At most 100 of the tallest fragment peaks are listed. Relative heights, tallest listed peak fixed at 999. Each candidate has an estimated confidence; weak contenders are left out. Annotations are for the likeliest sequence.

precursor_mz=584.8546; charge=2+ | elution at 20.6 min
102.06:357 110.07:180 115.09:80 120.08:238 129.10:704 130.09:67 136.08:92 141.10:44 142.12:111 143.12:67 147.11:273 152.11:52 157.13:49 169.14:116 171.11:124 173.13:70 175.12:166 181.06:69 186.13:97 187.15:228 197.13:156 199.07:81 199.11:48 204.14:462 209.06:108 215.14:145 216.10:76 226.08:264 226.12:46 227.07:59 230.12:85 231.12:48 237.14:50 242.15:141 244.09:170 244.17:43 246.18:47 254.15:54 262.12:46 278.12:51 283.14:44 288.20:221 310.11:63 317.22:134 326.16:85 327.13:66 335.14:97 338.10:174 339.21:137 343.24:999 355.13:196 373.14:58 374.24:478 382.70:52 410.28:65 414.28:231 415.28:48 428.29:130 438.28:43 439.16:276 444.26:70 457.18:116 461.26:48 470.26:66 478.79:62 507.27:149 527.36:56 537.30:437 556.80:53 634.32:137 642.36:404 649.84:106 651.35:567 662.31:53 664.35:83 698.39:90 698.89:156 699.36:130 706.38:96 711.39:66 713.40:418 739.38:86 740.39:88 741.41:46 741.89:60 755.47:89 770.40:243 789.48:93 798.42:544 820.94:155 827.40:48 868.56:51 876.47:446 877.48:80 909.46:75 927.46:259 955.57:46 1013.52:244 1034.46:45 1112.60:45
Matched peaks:
147.11  y1 +K
428.29  y4 +PLA
527.36  y5 +V
755.47  y7 +LD
868.56  y8 +I
642.36  b6
741.41  b7 +V
129.10  y1-H2O
130.09  y1-NH3
410.28  y4-H2O
283.14  b3-H2O
Sequences that fit: {"GDKILDVPLAK": 0.90}
PTMs: none
Bonds covered: 5 of 10
Organism: Acididesulfobacillus acetoxydans
Neutral mass: 1167.695 Da
Residues whose order the peaks leave open: G1-K3, L5-D6, P8-A10
Probably mixed in: ENEFNYGLGK (2+), giving y2 204.14, b2 244.09, y3 317.22, y4 374.24, y5 537.30, y6 651.35, y7 798.42, y8 927.46

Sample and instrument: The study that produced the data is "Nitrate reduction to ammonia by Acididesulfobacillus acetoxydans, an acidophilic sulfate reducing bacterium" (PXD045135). Source species: Acididesulfobacillus acetoxydans. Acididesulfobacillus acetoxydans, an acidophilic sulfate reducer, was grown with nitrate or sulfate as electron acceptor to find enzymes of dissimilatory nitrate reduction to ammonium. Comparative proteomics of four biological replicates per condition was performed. Conditions of this sample: strain: DSM 29876; material: cells; medium: anoxic basal medium with glycerol and yeast extract; time: mid-exponential phase; treatment: nitrate as electron acceptor (20 mM nitrate). Cleaved with trypsin. The instrument was Orbitrap Exploris 480, and the fragmentation method was HCD.